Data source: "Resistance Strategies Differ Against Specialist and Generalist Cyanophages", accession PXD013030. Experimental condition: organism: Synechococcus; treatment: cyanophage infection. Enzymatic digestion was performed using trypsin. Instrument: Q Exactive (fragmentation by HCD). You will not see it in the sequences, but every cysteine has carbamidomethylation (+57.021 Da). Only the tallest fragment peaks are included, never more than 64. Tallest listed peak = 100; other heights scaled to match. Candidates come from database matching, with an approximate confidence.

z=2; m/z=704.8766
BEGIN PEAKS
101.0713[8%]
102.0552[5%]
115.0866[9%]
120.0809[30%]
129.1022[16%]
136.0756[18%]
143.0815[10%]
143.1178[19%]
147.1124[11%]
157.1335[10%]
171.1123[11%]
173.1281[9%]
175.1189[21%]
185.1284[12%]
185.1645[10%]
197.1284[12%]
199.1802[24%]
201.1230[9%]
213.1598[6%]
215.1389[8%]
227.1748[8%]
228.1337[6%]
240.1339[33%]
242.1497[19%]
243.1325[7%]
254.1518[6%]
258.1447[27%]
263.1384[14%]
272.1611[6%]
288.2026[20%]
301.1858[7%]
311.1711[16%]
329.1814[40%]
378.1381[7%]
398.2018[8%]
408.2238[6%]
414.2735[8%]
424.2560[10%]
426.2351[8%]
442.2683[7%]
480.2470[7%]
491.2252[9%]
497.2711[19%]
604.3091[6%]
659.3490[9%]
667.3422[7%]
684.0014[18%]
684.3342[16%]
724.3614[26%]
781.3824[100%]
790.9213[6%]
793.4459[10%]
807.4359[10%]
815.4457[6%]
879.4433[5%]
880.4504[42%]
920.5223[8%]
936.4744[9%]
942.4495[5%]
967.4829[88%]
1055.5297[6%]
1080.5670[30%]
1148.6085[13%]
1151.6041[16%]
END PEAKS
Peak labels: y1 +R (175.1189), y2 +L (288.2026), y5 +SYE (667.3422), y6 +G (724.3614), y7 +G (781.3824), y8 +V (880.4504), y9 +S (967.4829), y10 +L (1080.5670), y11 +A (1151.6041), b3 +GSI (258.1447), b4 +A (329.1814), b5 +L (442.2683), b3-H2O (240.1339), b4-H2O (311.1711), b5-H2O (424.2560), a4 (301.1858), a5 (414.2735), internal-IA-CO (157.1335), internal-SI-CO (173.1281), internal-IA (185.1284), internal-SI (201.1230), internal-EL-CO (215.1389), internal-EL (243.1325), internal-SIA-H2O (254.1518), internal-SIA (272.1611), imm. E (102.0552), imm. Y (136.0756)
Matches:
- GSIALSVGGSYELR 0.99
Modifications: none; Error: +2.0 ppm; Backbone bonds with an ion: 9 of 13